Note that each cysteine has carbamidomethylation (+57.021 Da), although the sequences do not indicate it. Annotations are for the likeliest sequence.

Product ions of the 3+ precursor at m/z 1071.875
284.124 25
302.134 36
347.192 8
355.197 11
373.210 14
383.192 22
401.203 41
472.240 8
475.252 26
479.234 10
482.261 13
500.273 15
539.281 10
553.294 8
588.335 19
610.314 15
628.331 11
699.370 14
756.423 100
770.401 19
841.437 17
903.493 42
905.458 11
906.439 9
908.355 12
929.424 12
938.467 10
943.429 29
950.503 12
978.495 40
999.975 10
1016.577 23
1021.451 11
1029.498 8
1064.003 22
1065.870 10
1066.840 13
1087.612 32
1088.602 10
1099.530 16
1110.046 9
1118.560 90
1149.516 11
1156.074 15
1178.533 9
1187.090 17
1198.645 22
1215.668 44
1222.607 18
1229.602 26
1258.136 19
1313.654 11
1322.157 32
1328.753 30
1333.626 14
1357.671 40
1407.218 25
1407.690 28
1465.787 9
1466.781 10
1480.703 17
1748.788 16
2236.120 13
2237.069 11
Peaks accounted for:
y_3 +EAK	347.192
y_5 +GA	475.252
y_6 +L	588.335
y_8 +PA	756.423
y_9 +F	903.493
y_10 +L	1016.577
y_11 +A	1087.612
y_12 +Q	1215.668
y_13 +I	1328.753
y_22	2236.120
y_22^2	1118.560
y_23^2 +H	1187.090
y_24^2 +A	1222.607
y_25^2 +A	1258.136
y_27^2 +GA	1322.157
y_28^2 +A	1357.671
y_29^2 +V	1407.218
b_3 +ETA	302.134
b_4 +V	401.203
b_5 +V	500.273
b_7 +AG	628.331
b_8 +A	699.370
b_9 +A	770.401
b_10 +A	841.437
b_11 +H	978.495
b_19	1748.788
b_20^2 +H	943.429
b_21^2 +I	999.975
b_22^2 +Q	1064.003
b_23^2 +A	1099.530
b_24^2 +L	1156.074
b_25^2 +F	1229.602
b_27^2 +PA	1313.654
y_12-NH3	1198.645
y_22-NH3^2	1110.046
b_3-H2O	284.124
b_4-H2O	383.192
b_5-H2O	482.261
b_6-H2O	553.294
b_7-H2O	610.314
a_4	373.210
a_11	950.503
parent-H2O^3	1065.870
internal PALGAE	539.281
Best hit: ETAVVAGAAAHPGAEACNAHIQALFPALGAEAK
Est. probability: 99%
Share of listed intensity explained: 82%
Bond coverage: 19 of 32
Species: Toxoplasma gondii

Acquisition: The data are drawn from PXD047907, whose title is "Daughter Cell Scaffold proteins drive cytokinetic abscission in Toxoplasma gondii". Sample from Toxoplasma gondii GT1. Digestion: trypsin. For these measurements the instrument was Q Exactive.